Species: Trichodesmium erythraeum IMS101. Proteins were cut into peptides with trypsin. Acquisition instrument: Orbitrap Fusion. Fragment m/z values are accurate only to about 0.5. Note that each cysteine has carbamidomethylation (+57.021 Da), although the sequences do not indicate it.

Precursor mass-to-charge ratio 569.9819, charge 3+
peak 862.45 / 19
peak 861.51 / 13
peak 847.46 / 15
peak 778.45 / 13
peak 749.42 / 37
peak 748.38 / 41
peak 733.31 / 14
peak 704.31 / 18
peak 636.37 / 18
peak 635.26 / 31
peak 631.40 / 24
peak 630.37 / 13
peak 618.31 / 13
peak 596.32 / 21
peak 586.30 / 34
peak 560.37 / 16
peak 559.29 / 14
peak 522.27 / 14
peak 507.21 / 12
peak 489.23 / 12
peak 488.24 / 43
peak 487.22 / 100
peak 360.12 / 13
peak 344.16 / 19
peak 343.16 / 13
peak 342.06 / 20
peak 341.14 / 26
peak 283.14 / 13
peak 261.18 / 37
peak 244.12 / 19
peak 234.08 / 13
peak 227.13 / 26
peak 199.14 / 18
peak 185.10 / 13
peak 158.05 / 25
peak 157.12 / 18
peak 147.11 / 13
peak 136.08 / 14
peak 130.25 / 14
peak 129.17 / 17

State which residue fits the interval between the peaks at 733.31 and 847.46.
The gap comes to 114.15. The residue that fits is asparagine (N), residue mass 114.04.

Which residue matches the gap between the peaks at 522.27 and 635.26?
Difference 112.99, in line with leucine or isoleucine (L/I) (residue mass 113.08).

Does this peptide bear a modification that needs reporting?
Modifications to report: none.

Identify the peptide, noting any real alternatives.
1) KYTEILLNFVPENK | 0.99

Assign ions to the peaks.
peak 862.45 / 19 ?
peak 861.51 / 13 b7
peak 847.46 / 15 y7
peak 778.45 / 13 ?
peak 749.42 / 37 ?
peak 748.38 / 41 b6
peak 733.31 / 14 y6
peak 704.31 / 18 ?
peak 636.37 / 18 ?
peak 635.26 / 31 b5
peak 631.40 / 24 ?
peak 630.37 / 13 ?
peak 618.31 / 13 b5-NH3
peak 596.32 / 21 ?
peak 586.30 / 34 y5
peak 560.37 / 16 ?
peak 559.29 / 14 ?
peak 522.27 / 14 b4
peak 507.21 / 12 ?
peak 489.23 / 12 ?
peak 488.24 / 43 ?
peak 487.22 / 100 y4
peak 360.12 / 13 ?
peak 344.16 / 19 ?
peak 343.16 / 13 ?
peak 342.06 / 20 ?
peak 341.14 / 26 ?
peak 283.14 / 13 ?
peak 261.18 / 37 y2
peak 244.12 / 19 y2-NH3 or y4++
peak 234.08 / 13 ?
peak 227.13 / 26 ?
peak 199.14 / 18 ?
peak 185.10 / 13 ?
peak 158.05 / 25 ?
peak 157.12 / 18 ?
peak 147.11 / 13 y1
peak 136.08 / 14 immonium Y
peak 130.25 / 14 ?
peak 129.17 / 17 ?

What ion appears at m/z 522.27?
At m/z 522.27 the ion is b4, which denotes the first 4 residues (KYTE), charge 1+.

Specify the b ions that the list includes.
b4, b5, b6 and b7.

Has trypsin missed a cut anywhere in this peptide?
Number missed: 1, directly after K1.

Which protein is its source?
protein O-GlcNAc transferase (Tery_2387, Q112G9), residues 221 to 234.